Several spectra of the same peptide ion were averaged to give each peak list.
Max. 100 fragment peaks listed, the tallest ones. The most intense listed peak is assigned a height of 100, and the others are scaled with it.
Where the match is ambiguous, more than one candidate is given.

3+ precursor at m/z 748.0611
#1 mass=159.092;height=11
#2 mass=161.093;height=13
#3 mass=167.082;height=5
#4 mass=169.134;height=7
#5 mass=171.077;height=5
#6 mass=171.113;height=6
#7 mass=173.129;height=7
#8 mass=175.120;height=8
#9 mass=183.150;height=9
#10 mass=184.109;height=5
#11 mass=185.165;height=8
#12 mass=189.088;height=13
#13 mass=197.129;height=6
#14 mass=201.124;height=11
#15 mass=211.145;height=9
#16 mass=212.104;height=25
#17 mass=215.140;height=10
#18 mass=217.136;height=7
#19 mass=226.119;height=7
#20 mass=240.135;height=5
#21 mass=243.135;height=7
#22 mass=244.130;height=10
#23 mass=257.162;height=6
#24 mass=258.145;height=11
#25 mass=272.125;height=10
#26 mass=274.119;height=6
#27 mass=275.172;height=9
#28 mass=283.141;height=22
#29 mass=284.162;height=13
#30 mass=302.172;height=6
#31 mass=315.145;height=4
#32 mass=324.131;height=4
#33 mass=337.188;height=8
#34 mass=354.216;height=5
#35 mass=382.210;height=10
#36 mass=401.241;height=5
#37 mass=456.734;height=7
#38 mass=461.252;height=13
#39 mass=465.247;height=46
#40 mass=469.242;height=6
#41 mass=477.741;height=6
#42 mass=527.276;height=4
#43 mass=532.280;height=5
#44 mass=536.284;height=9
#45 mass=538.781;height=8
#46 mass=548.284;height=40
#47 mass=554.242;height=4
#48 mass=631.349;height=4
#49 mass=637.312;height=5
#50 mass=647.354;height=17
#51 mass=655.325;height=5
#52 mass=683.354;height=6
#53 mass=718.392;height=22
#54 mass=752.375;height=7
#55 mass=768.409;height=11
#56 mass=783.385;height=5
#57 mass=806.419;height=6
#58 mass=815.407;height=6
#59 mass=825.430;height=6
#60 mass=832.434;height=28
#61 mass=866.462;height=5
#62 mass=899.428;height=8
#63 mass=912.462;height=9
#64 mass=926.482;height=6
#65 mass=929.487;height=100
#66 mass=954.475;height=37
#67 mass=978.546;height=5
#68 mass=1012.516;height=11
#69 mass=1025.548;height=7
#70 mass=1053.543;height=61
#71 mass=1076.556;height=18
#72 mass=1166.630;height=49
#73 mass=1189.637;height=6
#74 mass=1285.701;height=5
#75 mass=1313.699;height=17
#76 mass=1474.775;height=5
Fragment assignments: 929.487 is y8; 1053.543 is b10; 1166.630 is b11; 465.247 is y8^2; 548.284 is y4; 954.475 is b9; 832.434 is y7; 212.104 is int. PN; 283.141 is int. PNA; 718.392 is y6; 1076.556 is y9; 647.354 is y5; 1313.699 is b12; 284.162 is b3-H2O; 461.252 is y3; 189.088 is b2; 161.093 is a2; 768.409 is b7; 258.145 is y2-NH3; 159.092 is Imm-W; 201.124 is int. SL; 382.210 is int. PNAV; 912.462 is y8-NH3; 275.172 is y2; 538.781 is y9^2; 1025.548 is a10; 173.129 is int. SL-CO; 456.734 is y8-NH3^2; 825.430 is b8; 302.172 is b3; 171.113 is int. AV; 257.162 is y2-H2O; 469.242 is int. PNAVS; 1189.637 is y10; 274.119 is int. SW; 477.741 is b9^2; 815.407 is y7-NH3; 926.482 is a9; 806.419 is y14^2; 655.325 is int. PNAVSW; 1285.701 is a12; 171.077 is b2-H2O; 1474.775 is y13; 184.109 is int. PN-CO; 532.280 is b5; 401.241 is b4; 324.131 is int. HGE; 631.349 is b6; 527.276 is b10^2; 315.145 is int. WQ
First choice: TSLVMVHGEVLFPNAVSWQK (0.99)
Mods: none
Elemental formula: C103H160N26O28S
Monoisotopic mass: 2241.1616 Da
Intensity explained: 80%
Backbone bonds with an ion: 17 of 19
Stretches of unproven order: T1-S2, Q19-K20

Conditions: The sample was taken from Escherichia coli. Spectra were acquired by HCD fragmentation.